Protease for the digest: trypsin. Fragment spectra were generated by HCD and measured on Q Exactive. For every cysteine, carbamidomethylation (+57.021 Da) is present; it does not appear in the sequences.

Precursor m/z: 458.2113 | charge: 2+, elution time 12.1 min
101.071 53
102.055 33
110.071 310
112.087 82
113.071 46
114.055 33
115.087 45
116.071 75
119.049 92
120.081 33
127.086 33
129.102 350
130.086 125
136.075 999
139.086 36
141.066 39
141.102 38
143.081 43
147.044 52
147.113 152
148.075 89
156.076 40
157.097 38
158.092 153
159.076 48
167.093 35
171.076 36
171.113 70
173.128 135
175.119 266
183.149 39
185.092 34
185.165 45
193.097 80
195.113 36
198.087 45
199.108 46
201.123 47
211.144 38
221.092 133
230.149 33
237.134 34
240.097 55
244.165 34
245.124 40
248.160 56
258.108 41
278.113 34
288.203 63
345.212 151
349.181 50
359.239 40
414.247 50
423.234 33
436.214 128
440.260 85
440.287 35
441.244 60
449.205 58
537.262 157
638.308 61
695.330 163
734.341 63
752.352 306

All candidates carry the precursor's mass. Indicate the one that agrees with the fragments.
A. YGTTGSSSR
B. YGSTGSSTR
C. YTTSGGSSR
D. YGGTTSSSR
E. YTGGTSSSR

Candidate D. Matched b and y ions: 6 for A, 4 for B, 3 for C, 9 for D and 5 for E.

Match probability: 0.99
Peak annotations:
| m/z | ion |
|---|---|
| 112.09 | immonium R-NH3 |
| 136.08 | immonium Y |
| 141.07 | int. GT-H2O |
| 158.09 | y1-NH3 |
| 159.08 | int. GT |
| 175.12 | y1 |
| 193.10 | a2 |
| 221.09 | b2 |
| 245.12 | y2-NH3 |
| 278.11 | b3 |
| 349.18 | y3 |
| 436.21 | y4 |
| 449.21 | precursor-H2O++ |
| 537.26 | y5 |
| 638.31 | y6 |
| 695.33 | y7 |
| 734.34 | y8-H2O |
| 752.35 | y8 |